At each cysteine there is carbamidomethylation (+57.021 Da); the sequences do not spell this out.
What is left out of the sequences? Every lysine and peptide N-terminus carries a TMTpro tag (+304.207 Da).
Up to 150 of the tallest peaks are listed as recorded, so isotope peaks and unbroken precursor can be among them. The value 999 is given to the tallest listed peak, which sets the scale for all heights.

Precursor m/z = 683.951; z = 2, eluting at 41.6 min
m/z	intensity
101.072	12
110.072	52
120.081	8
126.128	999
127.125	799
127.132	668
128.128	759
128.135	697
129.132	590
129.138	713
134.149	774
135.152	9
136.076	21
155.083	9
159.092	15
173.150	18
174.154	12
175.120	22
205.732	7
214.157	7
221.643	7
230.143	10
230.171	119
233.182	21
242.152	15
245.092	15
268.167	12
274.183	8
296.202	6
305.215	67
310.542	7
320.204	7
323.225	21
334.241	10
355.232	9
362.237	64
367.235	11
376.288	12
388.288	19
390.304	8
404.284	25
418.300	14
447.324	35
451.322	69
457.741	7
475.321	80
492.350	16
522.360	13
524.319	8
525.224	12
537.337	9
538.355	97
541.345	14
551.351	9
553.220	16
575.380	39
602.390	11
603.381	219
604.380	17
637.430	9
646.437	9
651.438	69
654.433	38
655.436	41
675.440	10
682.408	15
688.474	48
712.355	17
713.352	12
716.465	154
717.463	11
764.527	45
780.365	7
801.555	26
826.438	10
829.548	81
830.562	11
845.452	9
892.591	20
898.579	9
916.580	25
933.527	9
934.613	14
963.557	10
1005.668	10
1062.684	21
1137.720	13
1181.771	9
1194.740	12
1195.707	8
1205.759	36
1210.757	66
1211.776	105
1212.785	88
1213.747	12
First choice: GLQLLSK
Probability: 99%
Calculated mass: 1365.8841 Da
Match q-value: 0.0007
Protein match: Cytoplasmic FMR1-interacting protein 2 (Cyfip2, Q5SQX6)
Taxon: Mus musculus
Precursor neutral mass: 1365.887 Da
Order not fixed by the main ion series: none
Marked peaks: 101.072 immonium Q, 126.128 reporter ion, 127.125 reporter ion, 127.132 reporter ion, 128.128 reporter ion, 128.135 reporter ion, 129.132 reporter ion, 129.138 reporter ion, 134.149 reporter ion, 135.152 reporter ion, 214.157 int LQ-CO, 242.152 int LQ, 305.215 intact tag, 334.241 a(1), 362.237 b(1), 447.324 a(2), 451.322 y(1), 475.321 b(2), 538.355 y(2), 575.380 a(3), 603.381 b(3), 604.380 b(3) M+1, 651.438 y(3), 675.440 prec-NH3^2+, 688.474 a(4), 716.465 b(4), 717.463 b(4) M+1, 764.527 y(4), 801.555 a(5), 829.548 b(5), 892.591 y(5), 898.579 b(6)-H2O, 916.580 b(6), 1005.668 y(6)

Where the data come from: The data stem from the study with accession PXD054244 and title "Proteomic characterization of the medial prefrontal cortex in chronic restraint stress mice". Taxon: Mus musculus. Sample details: material: medial prefrontal cortex. The proteins were cleaved with trypsin. Instrument: Orbitrap Fusion Lumos.